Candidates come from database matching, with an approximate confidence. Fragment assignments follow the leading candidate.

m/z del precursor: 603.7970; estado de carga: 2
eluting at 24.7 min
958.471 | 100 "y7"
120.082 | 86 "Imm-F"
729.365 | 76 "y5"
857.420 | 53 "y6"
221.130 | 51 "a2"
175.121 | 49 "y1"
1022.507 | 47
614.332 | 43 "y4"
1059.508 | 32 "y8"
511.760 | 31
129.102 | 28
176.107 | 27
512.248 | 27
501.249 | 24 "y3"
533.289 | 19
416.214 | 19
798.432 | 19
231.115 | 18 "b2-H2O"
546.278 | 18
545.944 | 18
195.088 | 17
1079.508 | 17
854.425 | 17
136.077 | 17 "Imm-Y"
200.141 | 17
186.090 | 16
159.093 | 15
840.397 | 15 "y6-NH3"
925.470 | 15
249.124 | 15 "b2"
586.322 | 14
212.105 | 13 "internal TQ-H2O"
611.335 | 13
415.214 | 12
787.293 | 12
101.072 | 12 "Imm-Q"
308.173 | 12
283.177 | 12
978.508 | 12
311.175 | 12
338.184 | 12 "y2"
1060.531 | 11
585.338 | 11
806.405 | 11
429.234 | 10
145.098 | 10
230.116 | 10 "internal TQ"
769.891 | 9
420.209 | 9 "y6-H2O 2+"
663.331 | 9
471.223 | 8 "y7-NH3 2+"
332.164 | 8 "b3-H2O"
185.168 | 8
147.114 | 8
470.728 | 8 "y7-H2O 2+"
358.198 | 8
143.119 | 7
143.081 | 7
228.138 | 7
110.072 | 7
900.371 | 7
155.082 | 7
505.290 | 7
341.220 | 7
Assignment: FTTQDLYYR (confident)
Precursor error: +6.4 ppm | Share of listed intensity explained: 52% | From protein: DNA polymerase III subunit alpha (C3Y92_14240, A0A4P6I372) | Protein positions: 235-243 | Neutral mass: 1205.579 Da

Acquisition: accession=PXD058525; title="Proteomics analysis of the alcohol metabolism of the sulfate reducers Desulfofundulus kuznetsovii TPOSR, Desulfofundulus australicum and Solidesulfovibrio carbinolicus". Sample details: material: cells; genotype: wild type; treatment: electron donor: ethanol; dose: 20 mM; medium: sulfate basal medium with cobalt and vitamin B12; time: mid-exponential phase. The protein sample was treated with trypsin for digestion. The measurements used Orbitrap Exploris 480 as the mass spectrometer and HCD for fragmentation.